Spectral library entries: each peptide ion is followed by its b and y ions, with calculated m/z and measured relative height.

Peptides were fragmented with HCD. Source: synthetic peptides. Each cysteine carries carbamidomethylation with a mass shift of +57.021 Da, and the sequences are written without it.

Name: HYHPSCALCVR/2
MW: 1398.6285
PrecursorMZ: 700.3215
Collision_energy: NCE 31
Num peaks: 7
175.119 156 y1
301.130 405 b2
438.188 149 b3
481.731 169 y8^2+
550.260 157 y9^2+
962.455 999 y8
1099.514 392 y9

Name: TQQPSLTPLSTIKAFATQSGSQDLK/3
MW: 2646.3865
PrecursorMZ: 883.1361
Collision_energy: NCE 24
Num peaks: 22
147.113 8 y1
230.114 350 b2
260.197 28 y2
358.172 250 b3
455.225 14 b4
647.336 13 y6
734.368 34 y7
756.389 22 b7
841.441 20 y16^2+
862.427 36 y8
946.510 176 y18^2+
963.474 39 y9
997.034 91 y19^2+
1034.511 37 y10
1053.557 25 b10
1053.576 25 y20^2+
1097.092 42 y21^2+
1137.092 70 b22^2+
1145.618 999 y22^2+
1181.580 28 y11
1209.647 148 y23^2+
1380.712 22 y13

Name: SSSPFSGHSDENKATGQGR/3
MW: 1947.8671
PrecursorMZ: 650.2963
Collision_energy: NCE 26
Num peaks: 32
175.071 21 b2
232.140 3 y2
262.103 7 b3
295.156 3 y6^2+
359.156 5 b4
359.204 8 y7^2+
416.225 27 y8^2+
417.220 15 y4
480.746 21 y9^2+
506.225 6 b5
518.268 47 y5
538.260 7 y10^2+
581.776 25 y11^2+
589.305 70 y6
593.257 3 b6
650.305 999 y12^2+
678.816 59 y13^2+
680.792 12 b13^2+
716.310 19 b14^2+
717.400 3 y7
722.332 92 y14^2+
766.834 4 b15^2+
787.337 10 b8
795.866 66 y15^2+
831.443 5 y8
844.393 305 y16^2+
887.909 89 y17^2+
931.425 10 y18^2+
989.396 9 b10
1118.438 11 b11
1162.545 7 y11
1232.481 7 b12

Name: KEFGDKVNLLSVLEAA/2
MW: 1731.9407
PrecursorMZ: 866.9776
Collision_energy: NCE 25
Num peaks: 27
161.092 42 y2
258.145 26 b2
290.135 70 y3
403.219 134 y4
405.213 29 b3
502.287 40 y5
516.280 14 b9^2+
572.822 51 b10^2+
577.262 82 b5
589.319 58 y6
616.338 81 b11^2+
665.872 370 b12^2+
702.403 31 y7
705.357 45 b6
722.414 454 b13^2+
786.935 941 b14^2+
804.425 67 b7
822.454 999 b15^2+
918.468 44 b8
929.530 16 y9
1031.552 88 b9
1144.636 185 b10
1156.694 18 y11
1231.668 54 b11
1330.737 104 b12
1443.821 37 b13
1475.810 13 y14

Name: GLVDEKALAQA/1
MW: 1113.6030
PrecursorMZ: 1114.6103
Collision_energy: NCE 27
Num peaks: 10
385.208 74 b4
514.251 203 b5
601.367 152 y6
642.346 168 b6
713.383 904 b7
730.409 213 y7
826.467 999 b8
845.436 77 y8
897.504 946 b9
1025.563 593 b10

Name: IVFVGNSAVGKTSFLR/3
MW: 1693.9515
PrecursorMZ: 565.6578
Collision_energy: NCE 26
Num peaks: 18
175.119 13 y1
213.160 182 b2
360.228 46 b3
404.737 4 y7^2+
459.297 3 b4
522.303 12 y4
590.328 20 y11^2+
618.838 336 y12^2+
623.351 35 y5
668.373 215 y13^2+
741.907 999 y14^2+
751.446 5 y6
791.441 96 y15^2+
808.468 48 y7
907.536 27 y8
978.573 10 y9
1065.605 10 y10
1236.670 15 y12

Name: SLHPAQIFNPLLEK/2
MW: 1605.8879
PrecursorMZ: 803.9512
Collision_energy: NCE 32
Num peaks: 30
147.113 98 y1
201.123 20 b2
276.155 124 y2
338.182 999 b3
374.211 10 b7^2+
389.239 144 y3
435.235 17 b4
447.745 26 b8^2+
502.324 20 y4
504.767 117 b9^2+
506.272 53 b5
553.293 69 b10^2+
599.376 371 y5
609.835 25 b11^2+
634.331 87 b6
635.364 97 y11^2+
703.893 136 y12^2+
713.419 125 y6
747.415 103 b7
860.488 138 y7
894.483 71 b8
973.572 95 y8
1008.526 260 b9
1101.630 79 y9
1105.579 14 b10
1172.667 106 y10
1218.663 59 b11
1269.720 806 y11
1331.747 32 b12
1460.790 22 b13